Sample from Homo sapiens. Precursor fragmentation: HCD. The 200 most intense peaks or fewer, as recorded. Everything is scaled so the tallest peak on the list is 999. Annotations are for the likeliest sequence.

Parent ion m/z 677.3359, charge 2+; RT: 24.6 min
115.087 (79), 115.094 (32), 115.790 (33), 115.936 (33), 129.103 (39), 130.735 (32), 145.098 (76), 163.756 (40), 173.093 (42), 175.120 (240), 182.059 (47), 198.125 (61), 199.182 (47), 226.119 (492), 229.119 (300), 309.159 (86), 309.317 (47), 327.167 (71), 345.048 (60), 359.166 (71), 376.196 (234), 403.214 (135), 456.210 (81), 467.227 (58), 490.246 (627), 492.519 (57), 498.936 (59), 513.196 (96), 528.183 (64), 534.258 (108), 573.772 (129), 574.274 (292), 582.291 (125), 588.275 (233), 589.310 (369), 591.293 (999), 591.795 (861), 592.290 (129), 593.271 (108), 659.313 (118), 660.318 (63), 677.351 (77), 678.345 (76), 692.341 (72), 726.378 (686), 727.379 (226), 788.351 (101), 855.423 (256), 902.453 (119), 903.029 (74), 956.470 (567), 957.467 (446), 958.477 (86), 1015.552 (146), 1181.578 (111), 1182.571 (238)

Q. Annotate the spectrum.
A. y1 +R (175.12); y3 +PM (403.21); y4 +S (490.25); y5 +V (589.31); y6 +H (726.38); y7 +Q[Deamidated] (855.42); y8 +T (956.47); y10 +PQ (1181.58); y10^2 (591.29); b2 +TA (173.09); y9-NH3^2 (534.26); y10-H2O^2 (582.29); b9-H2O^2 (467.23); a2 (145.10); internal PQ-CO (198.13); internal PQ (226.12); internal PQT-H2O (309.16); internal PQT (327.17); internal PQTQ[Deamidated] (456.21); internal PQTQ[Deamidated]H (593.27); internal PQTQ[Deamidated]HV (692.34); y10^2+i (591.80); y6+i (727.38); y8+i (957.47); y8+2i (958.48)

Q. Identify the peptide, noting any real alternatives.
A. {"TAPQTQ[Deamidated]HVSPMR": 0.99}